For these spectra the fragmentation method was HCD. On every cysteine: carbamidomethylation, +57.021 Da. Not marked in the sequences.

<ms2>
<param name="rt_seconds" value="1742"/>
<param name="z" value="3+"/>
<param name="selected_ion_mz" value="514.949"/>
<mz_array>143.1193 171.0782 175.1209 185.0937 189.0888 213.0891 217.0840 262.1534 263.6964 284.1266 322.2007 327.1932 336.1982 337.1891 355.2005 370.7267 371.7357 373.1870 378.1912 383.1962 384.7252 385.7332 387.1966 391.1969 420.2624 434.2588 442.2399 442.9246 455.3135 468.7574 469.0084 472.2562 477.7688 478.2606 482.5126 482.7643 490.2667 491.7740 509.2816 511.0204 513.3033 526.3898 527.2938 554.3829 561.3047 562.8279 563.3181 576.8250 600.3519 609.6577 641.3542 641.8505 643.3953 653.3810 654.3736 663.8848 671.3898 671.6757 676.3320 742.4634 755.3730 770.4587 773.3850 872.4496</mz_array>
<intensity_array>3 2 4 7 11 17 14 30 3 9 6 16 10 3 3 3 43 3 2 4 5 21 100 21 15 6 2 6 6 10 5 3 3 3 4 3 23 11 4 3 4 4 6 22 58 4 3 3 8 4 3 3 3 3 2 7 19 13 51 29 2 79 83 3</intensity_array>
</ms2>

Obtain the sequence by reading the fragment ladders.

Given a precursor m/z of 514.949 and a charge of 3+, the neutral mass equals 1541.825 Da.

For the y series, read from the C-terminus and start from water plus a proton (19.018):
y1 175.1209: +156.1031 = R
y2 262.1534: +87.0325 = S
y3 391.1969: +129.0435 = E
y4 490.2667: +99.0698 = V
y5 561.3047: +71.0380 = A
y6 676.3320: +115.0273 = D
y7 773.3850: +97.0530 = P
y8 872.4496: +99.0646 = V
Intact peptide (MH+) less the final y ion: 670.38 = residues left unassigned

b ladder, read from the N-terminal end, beginning with a proton (1.007):
b2 217.0840: +216.0767 = a mass that would fit D + T, or E + S
b4 472.2562: +255.1722 = a mass that would fit R + V
b5 600.3519: +128.0957 = K
b6 671.3898: +71.0379 = A
b7 770.4587: +99.0689 = V

That gives [216.0767 Da][255.1722 Da]KAVPDAVESR; these steps do not settle the rest.

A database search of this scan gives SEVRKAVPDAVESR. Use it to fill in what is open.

216.0767: SE, 216.075 by calculation
255.1722: VR, 255.170 by calculation
Calculated mass 1541.816 Da; observed 1541.825 Da.

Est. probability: 99%
Interpreted peaks: y1 = 175.1209; y2 = 262.1534; y3 = 391.1969; y4 = 490.2667; y5 = 561.3047; y6 = 676.3320; y7 = 773.3850; y7 2+ = 387.1966; y8 = 872.4496; y12 2+ = 663.8848; y12 3+ = 442.9246; b2 = 217.0840; b4 = 472.2562; b5 = 600.3519; b6 = 671.3898; b6 2+ = 336.1982; b7 = 770.4587; b7 2+ = 385.7332; b8 2+ = 434.2588; b9 2+ = 491.7740; b10 2+ = 527.2938; b11 2+ = 576.8250; b12 2+ = 641.3542; y3-H2O = 373.1870; y7-H2O = 755.3730; y7-H2O 2+ = 378.1912; b6-H2O = 653.3810; b6-H2O 2+ = 327.1932; b9-H2O 2+ = 482.7643; a2 = 189.0888; a6 = 643.3953; a7 = 742.4634; int(PD-CO) = 185.0937; int(PD) = 213.0891; int(PDA) = 284.1266; int(AVPD) = 383.1962; int(VRKA) = 455.3135; b12 2+ isotope = 641.8505